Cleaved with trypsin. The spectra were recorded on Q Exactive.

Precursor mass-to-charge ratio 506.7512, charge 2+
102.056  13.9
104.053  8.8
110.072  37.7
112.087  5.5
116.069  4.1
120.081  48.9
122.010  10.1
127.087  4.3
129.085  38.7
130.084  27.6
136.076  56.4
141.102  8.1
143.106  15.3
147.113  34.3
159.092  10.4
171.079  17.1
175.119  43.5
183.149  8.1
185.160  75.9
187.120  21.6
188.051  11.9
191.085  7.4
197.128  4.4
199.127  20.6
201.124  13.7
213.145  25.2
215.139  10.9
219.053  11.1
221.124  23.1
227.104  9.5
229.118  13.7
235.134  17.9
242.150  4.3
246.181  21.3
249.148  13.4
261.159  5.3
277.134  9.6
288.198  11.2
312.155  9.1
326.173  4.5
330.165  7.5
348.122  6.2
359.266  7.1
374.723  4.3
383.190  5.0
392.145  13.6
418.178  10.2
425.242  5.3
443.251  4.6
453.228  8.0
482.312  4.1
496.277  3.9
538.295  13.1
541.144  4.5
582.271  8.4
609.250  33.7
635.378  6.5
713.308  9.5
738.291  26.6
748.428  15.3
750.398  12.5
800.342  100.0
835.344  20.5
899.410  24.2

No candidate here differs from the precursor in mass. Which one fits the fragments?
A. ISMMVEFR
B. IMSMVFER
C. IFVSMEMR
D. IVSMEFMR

D, that is, IVSMEFMR. Matches among the b and y ions: 3 for A, 2 for B, 3 for C and 6 for D.

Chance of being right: 99%
Marked peaks: 800.342 (y6) | 120.081 (imm. F) | 175.119 (y1) | 899.410 (y7) | 102.056 (imm. E) | 713.308 (y5) | 104.053 (imm. M) | 582.271 (y4) | 453.228 (y3) | 348.122 (internal SME) | 112.087 (imm. R-17)